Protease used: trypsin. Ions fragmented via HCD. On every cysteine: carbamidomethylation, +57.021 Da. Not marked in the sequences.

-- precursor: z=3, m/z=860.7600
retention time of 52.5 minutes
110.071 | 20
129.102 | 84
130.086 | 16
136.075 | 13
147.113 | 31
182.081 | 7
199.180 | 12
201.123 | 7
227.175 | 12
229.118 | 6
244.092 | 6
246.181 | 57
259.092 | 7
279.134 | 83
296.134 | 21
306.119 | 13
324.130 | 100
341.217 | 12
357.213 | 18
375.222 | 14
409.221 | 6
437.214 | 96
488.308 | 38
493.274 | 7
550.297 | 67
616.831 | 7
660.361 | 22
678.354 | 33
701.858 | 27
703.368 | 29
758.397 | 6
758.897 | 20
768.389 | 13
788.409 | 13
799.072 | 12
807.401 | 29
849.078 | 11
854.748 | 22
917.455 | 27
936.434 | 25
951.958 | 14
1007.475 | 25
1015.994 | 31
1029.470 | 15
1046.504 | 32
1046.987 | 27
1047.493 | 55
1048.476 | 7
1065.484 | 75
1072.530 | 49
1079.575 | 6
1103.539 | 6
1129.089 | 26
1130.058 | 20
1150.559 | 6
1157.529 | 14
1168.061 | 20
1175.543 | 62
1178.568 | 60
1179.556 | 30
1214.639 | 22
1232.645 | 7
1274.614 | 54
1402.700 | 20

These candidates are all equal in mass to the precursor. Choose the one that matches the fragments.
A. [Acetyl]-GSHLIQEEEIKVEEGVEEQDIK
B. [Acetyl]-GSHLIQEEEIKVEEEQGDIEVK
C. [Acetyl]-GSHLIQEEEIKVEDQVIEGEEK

B; [Acetyl]-GSHLIQEEEIKVEEEQGDIEVK. Matches among the b and y ions: 23 for A, 29 for B and 21 for C.

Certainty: very strong
What each peak is: Imm-H (110.071) | y1-18 (129.102) | y1-17 (130.086) | y1 (147.113) | internal LI-28 (199.180) | internal VE-28 (201.123) | internal LI (227.175) | internal VE (229.118) | y2 (246.181) | internal EE (259.092) | a3 (296.134) | b3-18 (306.119) | b3 (324.130) | y3-18 (357.213) | y3 (375.222) | a4 (409.221) | b4 (437.214) | y4 (488.308) | b5 (550.297) | y6 (660.361) | b6 (678.354) | y12^2 (701.858) | b12^2 (703.368) | y13^2 (758.397) | b13-18^2 (758.897) | y7 (788.409) | b7 (807.401) | precursor-18^3 (854.748) | y8 (917.455) | b8 (936.434) | y16^2 (951.958) | y17-17^2 (1007.475) | y17^2 (1015.994) | y9-17 (1029.470) | y9 (1046.504) | b18^2 (1046.987) | b18^2 13C (1047.493) | b9 (1065.484) | y18^2 (1072.530) | b19^2 (1103.539) | y19^2 (1129.089) | y10-18 (1157.529) | b20^2 (1168.061) | y10 (1175.543) | b10 (1178.568) | y11 (1274.614) | y12 (1402.700)